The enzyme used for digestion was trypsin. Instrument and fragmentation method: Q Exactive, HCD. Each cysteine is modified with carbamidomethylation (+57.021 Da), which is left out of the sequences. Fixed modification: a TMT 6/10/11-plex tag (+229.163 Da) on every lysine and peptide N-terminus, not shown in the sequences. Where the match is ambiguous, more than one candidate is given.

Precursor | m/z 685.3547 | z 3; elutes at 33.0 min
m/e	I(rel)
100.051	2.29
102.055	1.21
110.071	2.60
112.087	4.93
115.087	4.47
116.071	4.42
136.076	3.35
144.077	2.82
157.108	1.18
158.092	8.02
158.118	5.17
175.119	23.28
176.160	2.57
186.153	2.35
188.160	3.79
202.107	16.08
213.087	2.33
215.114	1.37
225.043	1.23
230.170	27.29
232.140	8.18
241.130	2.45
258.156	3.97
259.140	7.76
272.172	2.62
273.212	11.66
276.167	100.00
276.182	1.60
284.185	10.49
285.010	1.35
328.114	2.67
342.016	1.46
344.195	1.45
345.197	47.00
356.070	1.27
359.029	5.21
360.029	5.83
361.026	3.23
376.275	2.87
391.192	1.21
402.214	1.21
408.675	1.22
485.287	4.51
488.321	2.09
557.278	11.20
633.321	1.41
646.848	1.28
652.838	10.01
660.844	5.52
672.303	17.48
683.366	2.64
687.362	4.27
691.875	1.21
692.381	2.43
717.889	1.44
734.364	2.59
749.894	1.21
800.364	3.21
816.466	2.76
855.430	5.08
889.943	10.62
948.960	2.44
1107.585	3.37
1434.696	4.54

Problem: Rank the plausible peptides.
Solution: DPDDQYKLTEDTR - 0.99

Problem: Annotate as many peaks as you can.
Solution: [(175.119, "y1"), (276.167, "y2"), (391.192, "y3"), (734.364, "y6"), (691.875, "y9++"), (855.430, "y12++"), (345.197, "b1"), (557.278, "b3"), (672.303, "b4"), (800.364, "b5"), (660.844, "b7++"), (889.943, "b11++"), (157.108, "y1-H2O"), (158.092, "y1-NH3"), (258.156, "y2-H2O"), (259.140, "y2-NH3"), (683.366, "y9-NH3++"), (213.087, "int(PD)"), (328.114, "int(PDD)"), (102.055, "E immonium"), (112.087, "R-NH3 immonium"), (136.076, "Y immonium"), (230.170, "cleaved tag")]

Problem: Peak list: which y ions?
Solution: y1, y2, y3, y6, y9 and y12.

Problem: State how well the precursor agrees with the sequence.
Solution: The m/z should be 685.3529 in theory, so the error is +2.6 ppm.

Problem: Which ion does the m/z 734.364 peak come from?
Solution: The peak at m/z 734.364 is the ion y6, which here means the last 6 residues (LTEDTR), charge 1+.